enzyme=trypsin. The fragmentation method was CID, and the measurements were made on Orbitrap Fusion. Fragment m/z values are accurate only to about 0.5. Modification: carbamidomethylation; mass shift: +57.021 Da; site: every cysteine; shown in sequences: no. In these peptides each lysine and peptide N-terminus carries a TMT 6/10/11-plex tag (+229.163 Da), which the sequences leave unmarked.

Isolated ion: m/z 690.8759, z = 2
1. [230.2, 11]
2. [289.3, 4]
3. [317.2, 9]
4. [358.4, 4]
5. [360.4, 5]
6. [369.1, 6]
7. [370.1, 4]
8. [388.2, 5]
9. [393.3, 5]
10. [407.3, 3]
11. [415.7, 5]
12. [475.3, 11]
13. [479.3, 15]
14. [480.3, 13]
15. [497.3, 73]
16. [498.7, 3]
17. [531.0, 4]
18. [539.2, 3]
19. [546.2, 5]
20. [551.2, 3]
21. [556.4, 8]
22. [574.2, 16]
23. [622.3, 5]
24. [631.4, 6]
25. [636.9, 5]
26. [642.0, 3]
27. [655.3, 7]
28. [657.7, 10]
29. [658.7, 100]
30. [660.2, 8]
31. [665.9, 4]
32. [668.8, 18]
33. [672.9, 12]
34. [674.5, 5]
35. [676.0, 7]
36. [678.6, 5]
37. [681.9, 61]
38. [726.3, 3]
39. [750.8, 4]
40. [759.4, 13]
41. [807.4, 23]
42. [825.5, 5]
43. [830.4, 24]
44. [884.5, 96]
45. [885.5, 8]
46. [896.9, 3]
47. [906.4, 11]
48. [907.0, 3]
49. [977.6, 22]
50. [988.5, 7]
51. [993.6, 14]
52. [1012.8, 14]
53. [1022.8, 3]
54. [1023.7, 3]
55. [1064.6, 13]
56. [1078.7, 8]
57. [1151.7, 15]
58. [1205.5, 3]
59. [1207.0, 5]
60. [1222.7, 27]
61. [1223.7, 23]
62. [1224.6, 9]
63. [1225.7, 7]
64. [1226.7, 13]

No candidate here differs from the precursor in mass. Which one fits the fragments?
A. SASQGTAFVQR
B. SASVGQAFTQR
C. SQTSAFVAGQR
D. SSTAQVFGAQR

SASVGQAFTQR, candidate B. Matching b and y ions: 10 for A, 18 for B, 6 for C and 6 for D.

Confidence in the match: almost certain, 99%
Explained peaks: 289.3 (a1), 317.2 (b1), 360.4 (a2), 388.2 (b2), 475.3 (b3), 497.3 (y9++), 551.2 (y4), 556.4 (b4-H2O), 574.2 (b4), 622.3 (y5), 631.4 (b5), 681.9 (p-H2O++), 759.4 (b6), 807.4 (y7), 830.4 (b7), 906.4 (y8), 977.6 (b8), 993.6 (y9), 1064.6 (y10), 1078.7 (b9)